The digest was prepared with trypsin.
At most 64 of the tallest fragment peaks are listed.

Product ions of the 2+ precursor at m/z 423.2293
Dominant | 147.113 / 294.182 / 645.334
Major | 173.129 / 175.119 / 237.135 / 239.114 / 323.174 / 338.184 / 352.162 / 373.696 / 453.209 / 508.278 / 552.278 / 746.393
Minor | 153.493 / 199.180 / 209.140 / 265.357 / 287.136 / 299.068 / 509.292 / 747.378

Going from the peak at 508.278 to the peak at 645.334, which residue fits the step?
Spacing 137.056 -> histidine (H), residue mass 137.059.

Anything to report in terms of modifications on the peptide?
None.

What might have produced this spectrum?
VTHVDFK
Reliability: almost certain

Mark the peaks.
| m/z | ion |
|---|---|
| 147.113 | y1 |
| 294.182 | y2 |
| 508.278 | y4 |
| 645.334 | y5 |
| 323.174 | y5^2 |
| 373.696 | y6^2 |
| 338.184 | b3 |
| 552.278 | b5 |
| 173.129 | a2 |
| 209.140 | internal HV-CO |
| 237.135 | internal HV |
| 239.114 | internal TH |
| 352.162 | internal HVD |
| 453.209 | internal THVD |

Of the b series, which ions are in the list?
b3 and b5.

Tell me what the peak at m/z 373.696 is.
m/z: 373.696 | Ion: y6^2 | Description: the last 6 residues (THVDFK), charge 2+

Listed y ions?
y1, y2, y4, y5 and y6.

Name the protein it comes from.
26S proteasome regulatory subunit 4 homolog B (RPT2B, Q9SL67), residues 417 to 423 (shared; other genes: 2).